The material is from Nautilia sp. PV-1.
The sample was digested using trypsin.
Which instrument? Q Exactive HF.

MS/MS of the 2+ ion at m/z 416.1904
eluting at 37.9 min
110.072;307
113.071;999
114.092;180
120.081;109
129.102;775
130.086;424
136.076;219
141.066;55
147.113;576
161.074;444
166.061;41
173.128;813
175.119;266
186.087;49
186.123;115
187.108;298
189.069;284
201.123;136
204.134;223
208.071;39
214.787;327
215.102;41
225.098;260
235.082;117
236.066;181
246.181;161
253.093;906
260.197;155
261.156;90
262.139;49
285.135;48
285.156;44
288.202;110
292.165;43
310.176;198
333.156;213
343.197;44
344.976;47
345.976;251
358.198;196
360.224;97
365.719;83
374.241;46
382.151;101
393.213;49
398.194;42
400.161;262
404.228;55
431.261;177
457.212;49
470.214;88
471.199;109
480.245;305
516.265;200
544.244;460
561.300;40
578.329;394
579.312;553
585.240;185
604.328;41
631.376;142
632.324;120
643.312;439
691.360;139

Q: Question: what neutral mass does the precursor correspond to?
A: 830.366 Da, the result of (m/z minus 1.00728) times 2.

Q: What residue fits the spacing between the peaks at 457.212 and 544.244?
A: The distance between the peaks is 87.032, which fits the residue mass of serine (S), 87.032.

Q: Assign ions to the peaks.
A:
147.113,y1
310.176,y2
457.212,y3
544.244,y4
643.312,y5
189.069,b2
129.102,y1-H2O
130.086,y1-NH3
292.165,y2-H2O
393.213,y3-CH4SO
480.245,y4-CH4SO
579.312,y5-CH4SO
161.074,a2
136.076,Y immonium

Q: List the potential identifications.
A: GMVSM(ox)YK
Certainty: very strong, 99%

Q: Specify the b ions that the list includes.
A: b2.

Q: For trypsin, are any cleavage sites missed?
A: No missed sites.

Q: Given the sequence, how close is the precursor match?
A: Calculation gives m/z 416.1906, hence an error of -0.5 ppm.